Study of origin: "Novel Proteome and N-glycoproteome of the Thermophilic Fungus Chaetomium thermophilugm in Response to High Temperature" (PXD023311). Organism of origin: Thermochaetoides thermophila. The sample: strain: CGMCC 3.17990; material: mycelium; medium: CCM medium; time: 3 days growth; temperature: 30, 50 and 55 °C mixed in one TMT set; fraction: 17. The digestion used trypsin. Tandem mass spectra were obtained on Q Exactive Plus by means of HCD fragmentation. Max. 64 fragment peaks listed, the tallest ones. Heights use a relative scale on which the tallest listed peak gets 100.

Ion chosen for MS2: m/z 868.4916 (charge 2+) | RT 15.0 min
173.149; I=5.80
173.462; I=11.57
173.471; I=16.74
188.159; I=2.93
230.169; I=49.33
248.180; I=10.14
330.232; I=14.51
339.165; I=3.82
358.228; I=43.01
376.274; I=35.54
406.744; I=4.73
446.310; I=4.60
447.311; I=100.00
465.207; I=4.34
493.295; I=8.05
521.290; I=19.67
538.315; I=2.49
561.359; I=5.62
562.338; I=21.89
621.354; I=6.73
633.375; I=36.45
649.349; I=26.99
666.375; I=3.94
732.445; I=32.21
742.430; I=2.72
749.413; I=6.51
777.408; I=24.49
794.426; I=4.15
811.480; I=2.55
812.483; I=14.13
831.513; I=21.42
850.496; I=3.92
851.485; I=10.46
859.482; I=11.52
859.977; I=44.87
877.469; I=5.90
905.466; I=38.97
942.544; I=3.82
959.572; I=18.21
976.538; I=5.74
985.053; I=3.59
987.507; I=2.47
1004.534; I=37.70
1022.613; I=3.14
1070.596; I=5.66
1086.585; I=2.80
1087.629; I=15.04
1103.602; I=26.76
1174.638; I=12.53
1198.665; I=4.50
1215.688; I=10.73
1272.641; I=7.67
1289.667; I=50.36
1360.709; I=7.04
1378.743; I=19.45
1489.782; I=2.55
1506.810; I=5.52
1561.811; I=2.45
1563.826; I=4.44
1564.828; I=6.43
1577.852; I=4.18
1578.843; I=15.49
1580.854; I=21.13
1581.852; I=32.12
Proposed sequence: [+229.1629]-QYQQQVVAN[+0.9840]AK[+229.1629]
Est. probability: 0.99
Runners-up: none
Formula: C71[13C]8H128N18[15N]2O23; Mass error: +0.9 ppm; Matched intensity: 78%; Bonds covered: 10 of 10; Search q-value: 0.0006; Source protein: Serine hydroxymethyltransferase (CTHT_0016310, G0S282); Location: 325-335; Organism: Chaetomium thermophilum; Observed mass: 1734.969 Da
Labelled peaks: 376.274 is y1 | 447.311 is y2 | 562.338 is y3 | 633.375 is y4 | 732.445 is y5 | 831.513 is y6 | 959.572 is y7 | 1087.629 is y8 | 1215.688 is y9 | 1378.743 is y10 | 358.228 is b1 | 521.290 is b2 | 649.349 is b3 | 777.408 is b4 | 905.466 is b5 | 1004.534 is b6 | 1103.602 is b7 | 1174.638 is b8 | 1289.667 is b9 | 1360.709 is b10 | 942.544 is y7-NH3 | 1070.596 is y8-NH3 | 1198.665 is y9-NH3 | 987.507 is b6-NH3 | 1086.585 is b7-NH3 | 1272.641 is b9-NH3 | 330.232 is a1 | 493.295 is a2 | 621.354 is a3 | 749.413 is a4 | 877.469 is a5 | 976.538 is a6 | 859.482 is prec-H2O^2 | 859.977 is prec-NH3^2 | 230.169 is intact tag